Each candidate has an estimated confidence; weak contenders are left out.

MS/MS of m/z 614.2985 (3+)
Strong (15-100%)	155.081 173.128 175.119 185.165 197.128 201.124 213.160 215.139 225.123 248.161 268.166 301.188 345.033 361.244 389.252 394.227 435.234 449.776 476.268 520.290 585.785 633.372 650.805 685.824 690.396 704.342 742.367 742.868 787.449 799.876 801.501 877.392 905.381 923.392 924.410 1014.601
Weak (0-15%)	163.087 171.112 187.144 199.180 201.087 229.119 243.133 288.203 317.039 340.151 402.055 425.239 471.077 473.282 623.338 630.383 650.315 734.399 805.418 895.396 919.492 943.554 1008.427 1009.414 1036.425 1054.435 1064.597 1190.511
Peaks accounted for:
  175.12 y1
  288.20 y2
  389.25 y3
  520.29 y4
  633.37 y5
  690.40 y6
  787.45 y7
  394.23 y7(2+)
  585.79 y10(2+)
  685.82 y12(2+)
  742.37 y13(2+)
  799.88 y14(2+)
  243.13 b2
  923.39 b8
  1054.44 b9
  225.12 b2-H2O
  340.15 b3-H2O
  905.38 b8-H2O
  1036.43 b9-H2O
  1190.51 b11-H2O
  215.14 a2
  895.40 a8
  155.08 PG internal
  171.11 GL internal
  201.09 AE internal
  201.12 LD-CO internal
  229.12 LD internal
  268.17 PGL internal
  742.87 y13(2+) isotope
Possible peptides:
1. ELDIAETEMPGLMTLR and a sodium ion in place of a proton (+21.982 Da), position not fixed by the fragments (0.90)
From protein: Adenosylhomocysteinase (ahcY, Q5LLR0)

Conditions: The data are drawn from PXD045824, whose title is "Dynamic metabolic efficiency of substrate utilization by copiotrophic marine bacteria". Organisms in this study: Alteromonas macleodii and Ruegeria pomeroyi DSS-3. Proteins were cut into peptides with trypsin. Which instrument? Orbitrap Fusion.